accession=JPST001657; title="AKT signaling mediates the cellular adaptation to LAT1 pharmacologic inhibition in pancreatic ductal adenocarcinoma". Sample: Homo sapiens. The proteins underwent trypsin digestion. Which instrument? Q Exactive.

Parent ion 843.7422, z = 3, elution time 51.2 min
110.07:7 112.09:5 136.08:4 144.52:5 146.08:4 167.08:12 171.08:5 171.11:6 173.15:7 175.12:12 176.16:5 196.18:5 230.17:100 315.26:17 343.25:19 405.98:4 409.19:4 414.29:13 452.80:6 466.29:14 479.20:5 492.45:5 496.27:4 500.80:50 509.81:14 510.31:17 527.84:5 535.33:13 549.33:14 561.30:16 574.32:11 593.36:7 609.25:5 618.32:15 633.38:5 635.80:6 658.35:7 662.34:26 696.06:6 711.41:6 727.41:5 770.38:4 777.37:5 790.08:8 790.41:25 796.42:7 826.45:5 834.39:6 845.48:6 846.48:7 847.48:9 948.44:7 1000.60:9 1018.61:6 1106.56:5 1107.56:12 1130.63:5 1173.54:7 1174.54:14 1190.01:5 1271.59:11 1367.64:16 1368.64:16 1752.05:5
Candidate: (+229.16)-IAC(+57.02)K(+229.16)S(+79.97)PPPESM(+15.99)DTPTSTR (75%) / (+229.16)-IAC(+57.02)K(+229.16)SPPPES(+79.97)M(+15.99)DTPTSTR (25%)
The fragments leave the site open.
Taxon: Homo sapiens
Precursor neutral mass: 2528.205 Da
Peak assignments for the leading candidate:
230.17 → whole tag
500.80 → b5-H3PO4++
662.34 → y6
343.25 → b1
315.26 → a1
1368.64 → y13-CH4SO isotope
561.30 → y5
1367.64 → y13-CH4SO
549.33 → b6-H3PO4++
466.29 → b4++
414.29 → b2
175.12 → y1
574.32 → b3
1000.60 → b5-H3PO4
1173.54 → y11-CH4SO
777.37 → y7
112.09 → imm(R-NH3)